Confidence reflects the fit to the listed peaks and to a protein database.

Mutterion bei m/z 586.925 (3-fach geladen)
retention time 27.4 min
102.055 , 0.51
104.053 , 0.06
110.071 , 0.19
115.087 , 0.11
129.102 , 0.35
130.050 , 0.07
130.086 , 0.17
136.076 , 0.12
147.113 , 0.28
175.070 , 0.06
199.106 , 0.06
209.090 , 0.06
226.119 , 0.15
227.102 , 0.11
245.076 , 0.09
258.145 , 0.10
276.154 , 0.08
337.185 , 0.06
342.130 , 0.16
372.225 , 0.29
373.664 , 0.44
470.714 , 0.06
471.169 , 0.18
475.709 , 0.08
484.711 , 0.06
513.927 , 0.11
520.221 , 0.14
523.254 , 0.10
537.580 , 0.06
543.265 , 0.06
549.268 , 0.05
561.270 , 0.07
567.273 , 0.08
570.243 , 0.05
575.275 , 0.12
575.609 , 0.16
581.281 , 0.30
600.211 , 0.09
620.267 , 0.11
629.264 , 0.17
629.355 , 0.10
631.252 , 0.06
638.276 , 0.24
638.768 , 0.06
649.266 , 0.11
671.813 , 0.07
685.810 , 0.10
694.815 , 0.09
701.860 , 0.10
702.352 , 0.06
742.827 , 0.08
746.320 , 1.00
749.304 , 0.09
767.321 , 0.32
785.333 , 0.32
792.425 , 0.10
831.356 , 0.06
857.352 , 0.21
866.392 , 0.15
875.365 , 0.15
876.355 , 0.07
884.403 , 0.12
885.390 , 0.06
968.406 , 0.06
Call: EGKPEDEVEPEDEEK 99%
Calculated mass: 1757.7479 Da
Explained intensity: 62%
Bonds covered: 7 of 14
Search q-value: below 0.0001
Order taken from the database: E1-E7, D12-E13
Peak assignments: a1 (102.06) | y1-H2O (129.10) | y1-NH3 (130.09) | y1 (147.11) | int(PE-CO) (199.11) | int(PE-H2O) (209.09) | int(PE) (227.10) | int(ED) (245.08) | y2-H2O (258.15) | y2 (276.15) | int(PED) (342.13) | y6++ (373.66) | int(PEDE) (471.17) | y4 (520.22) | b5-H2O (523.25) | int(PEDEV) (570.24) | int(PEDEE) (600.21) | b11++ (620.27) | y5-H2O (631.25) | b6-H2O (638.28) | y5 (649.27) | y6 (746.32) | b7-H2O (767.32) | b7 (785.33) | y7-H2O (857.35) | b8-H2O (866.39) | y7 (875.37) | b8 (884.40)

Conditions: The origin of the sample is Mus musculus. The sample was digested using trypsin. Fragmentation was carried out by HCD, with Q Exactive HF as the instrument.